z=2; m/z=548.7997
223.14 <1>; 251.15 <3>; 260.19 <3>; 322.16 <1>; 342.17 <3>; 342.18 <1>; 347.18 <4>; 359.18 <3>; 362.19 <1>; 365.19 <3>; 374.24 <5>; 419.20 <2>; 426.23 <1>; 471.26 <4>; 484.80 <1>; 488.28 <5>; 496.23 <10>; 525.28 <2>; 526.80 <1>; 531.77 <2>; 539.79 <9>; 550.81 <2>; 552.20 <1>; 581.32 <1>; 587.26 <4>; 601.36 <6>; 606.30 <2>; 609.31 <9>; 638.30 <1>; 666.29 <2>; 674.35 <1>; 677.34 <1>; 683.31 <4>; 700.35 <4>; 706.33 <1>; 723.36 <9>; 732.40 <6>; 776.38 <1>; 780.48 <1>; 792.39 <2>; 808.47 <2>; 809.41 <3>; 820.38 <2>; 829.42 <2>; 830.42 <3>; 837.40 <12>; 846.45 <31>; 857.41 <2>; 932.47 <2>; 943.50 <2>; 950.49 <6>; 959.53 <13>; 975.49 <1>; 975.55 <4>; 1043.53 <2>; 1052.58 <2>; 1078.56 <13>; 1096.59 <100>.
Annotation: {"y2": 260.19, "y3": 374.24, "y4": 488.28, "y5": 601.36, "y6": 732.40, "y7": 846.45, "y8": 959.53, "b2": 251.15, "b3": 365.19, "b4": 496.23, "b5": 609.31, "b6": 723.36, "b6²⁺": 362.19, "b7": 837.40, "b7²⁺": 419.20, "b8": 950.49, "y4-NH3": 471.26, "y7-NH3": 829.42, "b3-H2O": 347.18, "b6-NH3": 706.33, "b7-NH3": 820.38, "b8-H2O": 932.47, "a5": 581.32, "a7": 809.41, "p-H2O²⁺": 539.79, "p": 1096.59, "int(LNN)": 342.18, "int(LNM)": 359.18}
Suggested sequence: HLNMLNNLK
Reliability: almost certain
Close rivals: none
Modifications: none
Elemental formula: C47H81N15O13S
Precursor error: -1.0 ppm
Explained intensity: 80%
Backbone bonds with an ion: 8 of 8
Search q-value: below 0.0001
From protein: Sec translocon accessory complex subunit YajC (CCNA_02071, A0A0H3CB17)
Residues: 38-46
Observed mass: 1095.585 Da
Stretches of unproven order: none

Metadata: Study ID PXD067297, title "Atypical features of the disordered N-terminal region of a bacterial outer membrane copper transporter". Sample: Caulobacter vibrioides NA1000. Recorded for this sample: strain: NA1000; medium: PYE. Digestion: trypsin. Analysis was carried out on timsTOF Pro.